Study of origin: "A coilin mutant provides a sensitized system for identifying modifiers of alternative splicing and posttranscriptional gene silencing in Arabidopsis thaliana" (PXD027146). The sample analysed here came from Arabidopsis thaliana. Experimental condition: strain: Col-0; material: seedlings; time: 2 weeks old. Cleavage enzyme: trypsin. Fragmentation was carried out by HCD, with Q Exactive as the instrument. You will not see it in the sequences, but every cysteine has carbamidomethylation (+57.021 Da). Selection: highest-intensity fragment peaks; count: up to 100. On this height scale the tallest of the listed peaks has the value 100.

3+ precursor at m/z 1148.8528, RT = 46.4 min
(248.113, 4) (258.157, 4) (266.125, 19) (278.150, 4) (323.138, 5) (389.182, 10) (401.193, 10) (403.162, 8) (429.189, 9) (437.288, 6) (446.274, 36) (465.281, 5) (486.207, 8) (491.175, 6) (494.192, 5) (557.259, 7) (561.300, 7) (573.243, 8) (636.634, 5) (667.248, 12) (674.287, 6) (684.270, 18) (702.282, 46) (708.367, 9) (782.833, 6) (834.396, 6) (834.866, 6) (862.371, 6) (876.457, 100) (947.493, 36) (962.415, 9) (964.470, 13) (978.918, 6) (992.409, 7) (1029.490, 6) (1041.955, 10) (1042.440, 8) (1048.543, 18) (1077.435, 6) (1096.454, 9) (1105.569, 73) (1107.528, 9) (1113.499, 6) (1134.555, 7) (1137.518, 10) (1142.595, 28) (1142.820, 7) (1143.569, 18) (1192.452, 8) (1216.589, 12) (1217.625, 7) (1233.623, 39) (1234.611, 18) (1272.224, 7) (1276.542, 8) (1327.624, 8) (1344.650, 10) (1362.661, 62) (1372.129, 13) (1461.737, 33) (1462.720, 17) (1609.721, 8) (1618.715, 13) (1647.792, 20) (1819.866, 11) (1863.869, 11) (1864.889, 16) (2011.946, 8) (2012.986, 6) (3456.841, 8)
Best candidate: AHGYGSEPYDDNKFSEWVEQGTAPAFDASLR (confidence 99%)
Modified residues: none; Calculated monoisotopic mass: 3443.5331 Da; Backbone bonds with an ion: 21 of 30; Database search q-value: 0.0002; Observed mass: 3443.537 Da; Order taken from the database: A1-H2, P8-Y9, N12-F14, S15-E16, P24-A25, A28-R31
Peak labels:
- y8, 876.457
- y11, 1105.569
- y13, 1362.661
- b7, 702.282
- y12, 1233.623
- y9, 947.493
- y4, 446.274
- y14, 1461.737
- y15, 1647.792
- b3, 266.125
- y10, 1048.543
- b7-H2O, 684.270
- y29^2, 1618.715
- y24^2, 1372.129
- y12-NH3, 1216.589
- y17, 1863.869
- b18^2, 1041.955
- y13-H2O, 1344.650
- a4, 401.193
- b9, 962.415
- y6, 708.367
- b4, 429.189
- internal-SEW, 403.162
- b6, 573.243
- b23-NH3^2, 1276.542
- b11, 1192.452
- y29-H2O^2, 1609.721
- b5, 486.207
- b17^2, 992.409
- y5, 561.300
- a7, 674.287
- b10, 1077.435
- b14-NH3^2, 782.833
- internal-PYDD, 491.175
- b3-H2O, 248.113